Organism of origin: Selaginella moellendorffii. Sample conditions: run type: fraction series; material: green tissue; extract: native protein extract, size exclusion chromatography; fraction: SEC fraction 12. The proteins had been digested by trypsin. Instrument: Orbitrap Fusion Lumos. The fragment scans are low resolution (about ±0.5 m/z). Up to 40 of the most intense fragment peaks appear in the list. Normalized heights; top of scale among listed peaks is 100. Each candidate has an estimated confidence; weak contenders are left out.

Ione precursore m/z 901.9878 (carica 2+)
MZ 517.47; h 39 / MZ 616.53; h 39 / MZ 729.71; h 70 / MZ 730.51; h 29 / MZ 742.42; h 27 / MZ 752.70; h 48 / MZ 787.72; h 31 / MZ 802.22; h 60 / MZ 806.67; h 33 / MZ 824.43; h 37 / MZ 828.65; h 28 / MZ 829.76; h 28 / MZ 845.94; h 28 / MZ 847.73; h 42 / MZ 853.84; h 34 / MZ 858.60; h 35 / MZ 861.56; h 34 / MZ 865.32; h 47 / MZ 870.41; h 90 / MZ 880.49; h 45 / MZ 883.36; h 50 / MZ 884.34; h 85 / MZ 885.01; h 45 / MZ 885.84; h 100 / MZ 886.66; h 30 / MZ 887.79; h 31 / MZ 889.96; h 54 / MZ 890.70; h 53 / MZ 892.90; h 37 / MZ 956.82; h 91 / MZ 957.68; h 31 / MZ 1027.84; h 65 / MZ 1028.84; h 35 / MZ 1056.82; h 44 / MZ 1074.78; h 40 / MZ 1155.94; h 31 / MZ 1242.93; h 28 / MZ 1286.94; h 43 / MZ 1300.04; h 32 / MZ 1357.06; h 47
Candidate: ISVM[+15.9949]GGSQAAGVLVQIEK (confidence 99%)
PTMs: oxidation on M4
Molecular formula: C77H135N21O26S
Intensity explained: 55%
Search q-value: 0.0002
Measured neutral mass: 1801.961 Da
Order not fixed by the main ion series: Q15-K18
Peaks accounted for:
517.47  y4
616.53  y5
729.71  y6
828.65  y7
885.84  y8
956.82  y9
1027.84  y10
1155.94  y11
1242.93  y12
1300.04  y13
1357.06  y14
752.70  y15 2+
802.22  y16 2+
845.94  y17 2+
847.73  b9
1074.78  b12
1286.94  b14
829.76  b9-H2O
730.51  y6 isotope
886.66  y8 isotope
957.68  y9 isotope
1028.84  y10 isotope